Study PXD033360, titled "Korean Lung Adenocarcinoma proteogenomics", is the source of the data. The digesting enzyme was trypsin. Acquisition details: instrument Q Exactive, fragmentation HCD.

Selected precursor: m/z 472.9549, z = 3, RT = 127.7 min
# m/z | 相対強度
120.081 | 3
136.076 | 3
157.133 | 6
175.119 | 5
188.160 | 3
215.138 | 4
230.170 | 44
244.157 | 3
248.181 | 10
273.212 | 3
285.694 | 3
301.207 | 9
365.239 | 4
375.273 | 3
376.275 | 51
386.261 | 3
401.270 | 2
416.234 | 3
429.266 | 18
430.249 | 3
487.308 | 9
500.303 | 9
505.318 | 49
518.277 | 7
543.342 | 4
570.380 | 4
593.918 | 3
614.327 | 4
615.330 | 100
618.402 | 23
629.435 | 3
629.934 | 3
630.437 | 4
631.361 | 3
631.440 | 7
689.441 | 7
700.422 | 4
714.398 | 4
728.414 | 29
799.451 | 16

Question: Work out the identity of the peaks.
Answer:
* 376.275 = y1
* 505.318 = y2
* 618.402 = y3
* 689.441 = y4
* 301.207 = b1
* 429.266 = b2
* 500.303 = b3
* 615.330 = b4
* 728.414 = b5
* 799.451 = b6
* 487.308 = y2-18
* 244.157 = y2-18(2+)
* 273.212 = a1
* 401.270 = a2
* 700.422 = a5
* 230.170 = cleaved tag

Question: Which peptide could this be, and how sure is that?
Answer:
1. [TMT6plex]-AQADLALEK[TMT6plex]	high

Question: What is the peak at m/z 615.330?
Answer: The peak at m/z 615.330 is assigned to b4, which represents the first 4 residues (AQAD), charge 1+.

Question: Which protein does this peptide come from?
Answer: Nuclear mitotic apparatus protein 1 (NUMA1, Q14980), residues 1016 to 1024.

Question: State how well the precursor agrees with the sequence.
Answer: m/z (calc) = 472.9536; error = +2.7 ppm.